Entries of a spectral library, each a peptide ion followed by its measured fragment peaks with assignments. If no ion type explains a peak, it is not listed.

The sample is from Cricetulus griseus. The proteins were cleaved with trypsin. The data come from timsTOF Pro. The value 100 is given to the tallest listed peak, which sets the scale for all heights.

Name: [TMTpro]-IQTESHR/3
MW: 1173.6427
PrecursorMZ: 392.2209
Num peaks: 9
110.072 100 imm. H
295.153 5 y2-NH3
305.214 8 whole tag
390.303 6 a1
399.214 2 y3
418.302 5 b1
528.251 1 y4
546.352 1 b2
629.300 2 y5
How sure: good, 90%